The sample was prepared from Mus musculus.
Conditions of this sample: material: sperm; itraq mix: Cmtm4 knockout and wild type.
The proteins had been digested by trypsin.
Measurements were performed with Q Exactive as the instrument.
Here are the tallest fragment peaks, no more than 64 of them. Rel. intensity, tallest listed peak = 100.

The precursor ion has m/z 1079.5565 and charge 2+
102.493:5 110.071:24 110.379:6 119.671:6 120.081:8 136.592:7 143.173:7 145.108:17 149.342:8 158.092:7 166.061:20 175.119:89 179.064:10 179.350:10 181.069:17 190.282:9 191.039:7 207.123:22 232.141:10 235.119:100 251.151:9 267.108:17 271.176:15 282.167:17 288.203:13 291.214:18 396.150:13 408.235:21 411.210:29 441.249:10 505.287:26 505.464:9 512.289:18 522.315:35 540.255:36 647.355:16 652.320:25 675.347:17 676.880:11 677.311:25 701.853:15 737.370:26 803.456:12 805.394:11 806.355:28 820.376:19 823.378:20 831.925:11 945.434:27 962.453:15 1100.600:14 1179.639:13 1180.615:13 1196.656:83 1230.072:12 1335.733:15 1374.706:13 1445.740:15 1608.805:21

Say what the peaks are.
- 110.07: imm H
- 120.08: imm F
- 145.11: tag ion
- 158.09: y1-NH3
- 175.12: y1
- 207.12: internal PH-CO
- 235.12: internal PH
- 251.15: internal HL
- 267.11: internal EH
- 271.18: y2-NH3
- 282.17: b1
- 288.20: y2
- 396.15: internal EEH
- 408.24: y3-NH3
- 411.21: b2
- 441.25: internal PPFV
- 505.29: y4-NH3
- 512.29: internal PPFVA
- 522.32: y4
- 540.26: b3
- 652.32: b9(2+)
- 675.35: internal PPFVAY
- 676.88: y11(2+)
- 677.31: b4
- 701.85: b10(2+)
- 737.37: b11(2+)
- 806.36: b5
- 945.43: b6-NH3
- 962.45: b6
- 1179.64: y10-NH3
- 1196.66: y10
- 1335.73: y11-NH3

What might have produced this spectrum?
(itraq4)-HEEHERPPFVAYPHLR
Confidence: 0.99

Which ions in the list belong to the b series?
b1, b2, b3, b4, b5, b6, b9, b10 and b11.

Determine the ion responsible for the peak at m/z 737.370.
The ion b11(2+) accounts for m/z 737.370: the first 11 residues (HEEHERPPFVA), charge 2+.

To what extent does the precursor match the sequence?
Calculated m/z: 1079.5568; error: -0.3 ppm.

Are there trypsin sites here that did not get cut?
The peptide contains none.